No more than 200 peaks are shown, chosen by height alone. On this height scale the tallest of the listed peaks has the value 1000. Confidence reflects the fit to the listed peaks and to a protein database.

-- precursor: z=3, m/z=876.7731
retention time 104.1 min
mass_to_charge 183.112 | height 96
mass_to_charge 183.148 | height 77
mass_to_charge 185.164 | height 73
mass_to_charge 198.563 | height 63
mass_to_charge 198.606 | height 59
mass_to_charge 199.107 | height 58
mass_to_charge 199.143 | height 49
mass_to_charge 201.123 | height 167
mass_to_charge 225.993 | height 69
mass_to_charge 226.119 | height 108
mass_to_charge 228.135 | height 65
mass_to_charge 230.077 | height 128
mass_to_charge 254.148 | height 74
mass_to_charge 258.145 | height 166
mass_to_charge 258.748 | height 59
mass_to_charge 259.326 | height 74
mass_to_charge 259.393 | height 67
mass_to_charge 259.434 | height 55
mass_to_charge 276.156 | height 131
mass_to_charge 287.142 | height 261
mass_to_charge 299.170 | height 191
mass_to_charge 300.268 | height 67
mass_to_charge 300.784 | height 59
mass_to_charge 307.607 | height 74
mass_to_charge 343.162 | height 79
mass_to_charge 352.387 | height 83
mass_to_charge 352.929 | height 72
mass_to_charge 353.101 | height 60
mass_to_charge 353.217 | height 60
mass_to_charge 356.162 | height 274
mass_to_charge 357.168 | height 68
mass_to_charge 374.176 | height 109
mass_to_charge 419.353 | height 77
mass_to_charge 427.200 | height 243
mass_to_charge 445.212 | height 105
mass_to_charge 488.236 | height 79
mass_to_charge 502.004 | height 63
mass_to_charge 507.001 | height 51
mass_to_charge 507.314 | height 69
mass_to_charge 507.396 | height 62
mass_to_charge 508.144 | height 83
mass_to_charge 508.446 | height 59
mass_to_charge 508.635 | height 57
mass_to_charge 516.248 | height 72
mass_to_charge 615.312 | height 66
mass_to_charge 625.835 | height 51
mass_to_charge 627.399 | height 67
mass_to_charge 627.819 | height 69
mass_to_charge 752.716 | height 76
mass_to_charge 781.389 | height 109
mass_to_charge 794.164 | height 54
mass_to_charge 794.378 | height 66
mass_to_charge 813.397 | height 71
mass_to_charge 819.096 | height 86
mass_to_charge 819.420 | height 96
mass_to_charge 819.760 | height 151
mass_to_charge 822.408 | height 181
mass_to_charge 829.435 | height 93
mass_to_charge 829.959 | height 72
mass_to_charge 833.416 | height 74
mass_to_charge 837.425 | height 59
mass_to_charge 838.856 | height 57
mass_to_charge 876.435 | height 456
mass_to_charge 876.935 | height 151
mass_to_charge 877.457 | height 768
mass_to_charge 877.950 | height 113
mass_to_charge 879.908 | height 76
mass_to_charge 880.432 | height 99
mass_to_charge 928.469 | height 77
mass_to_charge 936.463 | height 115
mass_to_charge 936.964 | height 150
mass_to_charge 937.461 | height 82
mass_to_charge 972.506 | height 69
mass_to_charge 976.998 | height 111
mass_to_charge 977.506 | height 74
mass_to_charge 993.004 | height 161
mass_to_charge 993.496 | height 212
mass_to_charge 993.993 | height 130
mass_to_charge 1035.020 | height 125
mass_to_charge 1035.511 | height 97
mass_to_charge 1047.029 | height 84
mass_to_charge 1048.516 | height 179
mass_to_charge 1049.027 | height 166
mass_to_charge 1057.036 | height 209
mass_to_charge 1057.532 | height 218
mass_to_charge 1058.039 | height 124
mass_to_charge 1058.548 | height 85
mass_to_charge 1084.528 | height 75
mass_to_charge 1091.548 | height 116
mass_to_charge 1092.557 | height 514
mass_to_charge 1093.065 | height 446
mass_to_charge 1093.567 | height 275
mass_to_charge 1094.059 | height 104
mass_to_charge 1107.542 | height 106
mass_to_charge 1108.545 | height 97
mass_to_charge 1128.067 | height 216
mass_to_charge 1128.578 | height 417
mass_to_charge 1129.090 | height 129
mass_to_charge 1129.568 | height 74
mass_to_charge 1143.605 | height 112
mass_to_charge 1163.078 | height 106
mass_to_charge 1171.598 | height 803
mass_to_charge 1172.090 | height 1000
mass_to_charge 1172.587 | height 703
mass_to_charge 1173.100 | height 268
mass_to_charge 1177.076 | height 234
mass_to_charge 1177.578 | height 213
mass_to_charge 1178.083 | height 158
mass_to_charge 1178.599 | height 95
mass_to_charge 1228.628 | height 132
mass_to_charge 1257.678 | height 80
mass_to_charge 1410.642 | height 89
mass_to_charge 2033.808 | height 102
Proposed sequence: (+42.01)-MISAAQLLDELMGRDRNLAPDEK
Confidence: 90%
PTMs: acetylation on the N-terminus
Molecular formula: C110H186N32O38S2
Mass error: -2.8 ppm
Matched intensity: 57%
Cleavages seen: 10 of 22
Species: Homo sapiens
Precursor neutral mass: 2627.297 Da
Stretches of unproven order: M1-I2, E10-A19, P20-D21, E22-K23
Annotation:
ion	m/z
int IS-H2O	183.112
int IS	201.123
int NL	228.135
y2-H2O	258.145
y2	276.156
b2	287.142
int NLA	299.170
b3-H2O	356.162
b3-H2O 13C	357.168
b3	374.176
b4-H2O	427.200
b4	445.212
y4	488.236
b5	516.248
y14-H2O²⁺	813.397
y14²⁺	822.408
y15²⁺	879.908
y16²⁺	936.463
y16²⁺ 13C	936.964
y16²⁺ 13C2	937.461
y17²⁺	993.004
y17²⁺ 13C	993.496
y17²⁺ 13C2	993.993
y18-NH3²⁺	1048.516
y18-NH3²⁺ 13C	1049.027
y18²⁺	1057.036
y18²⁺ 13C	1057.532
y18²⁺ 13C2	1058.039
y18²⁺ 13C3	1058.548
y19²⁺	1092.557
y19²⁺ 13C	1093.065
y19²⁺ 13C2	1093.567
y19²⁺ 13C3	1094.059
y20²⁺	1128.067
y20²⁺ 13C	1128.578
y21-NH3²⁺	1163.078
y21²⁺	1171.598
y21²⁺ 13C	1172.090
y21²⁺ 13C2	1172.587
b21²⁺	1177.076
b21²⁺ 13C	1177.578
b21²⁺ 13C2	1178.083

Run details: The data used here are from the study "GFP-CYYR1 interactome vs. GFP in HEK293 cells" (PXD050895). Sample origin: Homo sapiens. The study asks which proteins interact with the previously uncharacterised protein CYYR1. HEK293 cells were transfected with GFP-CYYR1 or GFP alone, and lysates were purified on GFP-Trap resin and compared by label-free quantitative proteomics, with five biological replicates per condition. Experimental condition: strain: HEK293; material: cell lysate; extract: GFP-Trap affinity pull-down. Proteins were proteolysed with trypsin. The instrument in this experiment was Q Exactive HF-X; ions were fragmented by HCD.